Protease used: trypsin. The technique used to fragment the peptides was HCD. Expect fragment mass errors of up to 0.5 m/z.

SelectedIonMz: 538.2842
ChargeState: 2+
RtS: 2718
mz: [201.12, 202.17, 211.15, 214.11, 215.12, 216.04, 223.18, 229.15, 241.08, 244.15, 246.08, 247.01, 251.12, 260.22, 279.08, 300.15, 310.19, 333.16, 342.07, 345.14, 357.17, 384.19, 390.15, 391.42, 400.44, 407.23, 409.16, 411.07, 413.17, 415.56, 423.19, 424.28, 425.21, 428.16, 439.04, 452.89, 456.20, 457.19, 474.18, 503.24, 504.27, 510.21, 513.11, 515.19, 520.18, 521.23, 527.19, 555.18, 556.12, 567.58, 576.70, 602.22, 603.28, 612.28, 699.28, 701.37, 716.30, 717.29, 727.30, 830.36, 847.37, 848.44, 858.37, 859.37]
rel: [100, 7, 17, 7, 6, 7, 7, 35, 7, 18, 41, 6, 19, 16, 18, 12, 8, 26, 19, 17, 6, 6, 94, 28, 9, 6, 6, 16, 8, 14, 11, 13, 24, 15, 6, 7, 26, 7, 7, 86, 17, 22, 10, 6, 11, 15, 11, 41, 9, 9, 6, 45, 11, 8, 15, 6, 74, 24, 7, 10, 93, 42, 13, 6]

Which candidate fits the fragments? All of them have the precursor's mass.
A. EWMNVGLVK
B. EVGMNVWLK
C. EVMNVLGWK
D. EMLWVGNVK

Answer: C

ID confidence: high, 99%
Fragment matches: 201.12 = a2, 211.15 = b2-H2O, 229.15 = b2, 333.16 = y2, 342.07 = b3-H2O, 390.15 = y3, 424.28 = y7^2, 456.20 = b4-H2O, 474.18 = b4, 503.24 = y4, 504.27 = y4 13C, 555.18 = b5-H2O, 556.12 = b5-H2O 13C, 602.22 = y5, 603.28 = y5 13C, 699.28 = y6-NH3, 716.30 = y6, 717.29 = y6 13C, 830.36 = y7-NH3, 847.37 = y7, 848.44 = y7 13C